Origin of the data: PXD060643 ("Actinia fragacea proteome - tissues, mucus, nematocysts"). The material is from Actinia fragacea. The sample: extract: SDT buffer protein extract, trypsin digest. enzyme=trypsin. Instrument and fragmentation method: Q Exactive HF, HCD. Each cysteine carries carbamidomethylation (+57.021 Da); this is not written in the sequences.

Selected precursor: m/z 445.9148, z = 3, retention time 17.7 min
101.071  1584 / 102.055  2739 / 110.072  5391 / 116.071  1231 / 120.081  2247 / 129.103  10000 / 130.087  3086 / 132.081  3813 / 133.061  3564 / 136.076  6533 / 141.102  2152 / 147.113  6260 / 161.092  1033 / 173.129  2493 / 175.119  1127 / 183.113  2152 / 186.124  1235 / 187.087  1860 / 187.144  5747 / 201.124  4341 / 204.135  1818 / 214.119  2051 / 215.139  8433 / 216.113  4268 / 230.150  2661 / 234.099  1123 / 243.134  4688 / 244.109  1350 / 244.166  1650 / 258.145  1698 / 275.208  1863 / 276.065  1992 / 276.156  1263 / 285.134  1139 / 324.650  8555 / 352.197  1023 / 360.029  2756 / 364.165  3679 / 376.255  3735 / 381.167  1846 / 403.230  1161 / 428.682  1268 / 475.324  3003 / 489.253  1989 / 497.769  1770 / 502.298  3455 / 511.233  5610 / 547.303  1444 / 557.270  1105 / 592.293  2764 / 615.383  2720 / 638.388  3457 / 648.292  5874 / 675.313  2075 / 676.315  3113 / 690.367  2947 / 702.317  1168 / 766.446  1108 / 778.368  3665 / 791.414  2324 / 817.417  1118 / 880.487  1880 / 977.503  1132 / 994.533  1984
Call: LEVNNQYVTKK - almost certain, 99%
PTMs: none; Molecular formula: C59H98N16O19; Calculated monoisotopic mass: 1334.7194 Da; Order not shown by the fragments: L1-E2
Labelled peaks: 129.103 y1-H2O | 215.139 a2 | 136.076 imm Y | 147.113 y1 | 243.134 b2 | 376.255 y3 | 638.388 y5 | 130.087 y1-NH3 | 475.324 y4 | 102.055 imm E | 489.253 y8-NH3++ | 994.533 y8 | 880.487 y7 | 275.208 y2 | 497.769 y8++ | 101.071 imm Q | 547.303 y9++ | 977.503 y8-NH3 | 766.446 y6